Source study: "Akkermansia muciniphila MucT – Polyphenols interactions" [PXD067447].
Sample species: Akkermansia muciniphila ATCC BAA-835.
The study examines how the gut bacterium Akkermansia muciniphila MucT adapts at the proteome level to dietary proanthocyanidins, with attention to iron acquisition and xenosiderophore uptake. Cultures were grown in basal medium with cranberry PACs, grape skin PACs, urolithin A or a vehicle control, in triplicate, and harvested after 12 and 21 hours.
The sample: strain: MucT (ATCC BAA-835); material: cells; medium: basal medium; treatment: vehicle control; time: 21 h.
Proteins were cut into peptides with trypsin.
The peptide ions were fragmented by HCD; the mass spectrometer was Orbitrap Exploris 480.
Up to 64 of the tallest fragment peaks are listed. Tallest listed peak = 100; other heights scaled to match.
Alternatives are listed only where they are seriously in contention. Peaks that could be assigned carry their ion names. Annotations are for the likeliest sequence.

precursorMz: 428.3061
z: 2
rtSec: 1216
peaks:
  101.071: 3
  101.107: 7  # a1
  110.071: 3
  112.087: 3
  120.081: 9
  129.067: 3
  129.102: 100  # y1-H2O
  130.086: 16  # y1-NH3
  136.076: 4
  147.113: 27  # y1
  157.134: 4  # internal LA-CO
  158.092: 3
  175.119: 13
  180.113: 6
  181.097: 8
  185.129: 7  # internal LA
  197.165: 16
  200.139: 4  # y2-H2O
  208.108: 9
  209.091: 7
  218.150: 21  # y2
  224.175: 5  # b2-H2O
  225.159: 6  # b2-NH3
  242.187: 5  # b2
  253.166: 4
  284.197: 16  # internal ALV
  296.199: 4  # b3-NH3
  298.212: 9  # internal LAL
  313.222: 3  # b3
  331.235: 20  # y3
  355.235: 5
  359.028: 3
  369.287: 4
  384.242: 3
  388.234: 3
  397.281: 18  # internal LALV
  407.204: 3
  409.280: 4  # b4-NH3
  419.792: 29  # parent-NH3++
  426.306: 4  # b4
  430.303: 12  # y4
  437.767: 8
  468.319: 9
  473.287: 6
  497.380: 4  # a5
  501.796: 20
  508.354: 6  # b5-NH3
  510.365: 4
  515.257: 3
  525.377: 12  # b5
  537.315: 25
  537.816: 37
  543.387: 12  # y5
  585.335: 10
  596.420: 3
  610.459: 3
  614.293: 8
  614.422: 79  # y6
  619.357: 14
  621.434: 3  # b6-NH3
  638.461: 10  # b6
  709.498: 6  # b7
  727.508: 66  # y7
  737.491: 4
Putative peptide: KLALVLAK - 99%
Modifications: none
Elemental formula: C41H78N10O9
Bonds covered: 7 of 7
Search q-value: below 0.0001
Neutral mass: 854.598 Da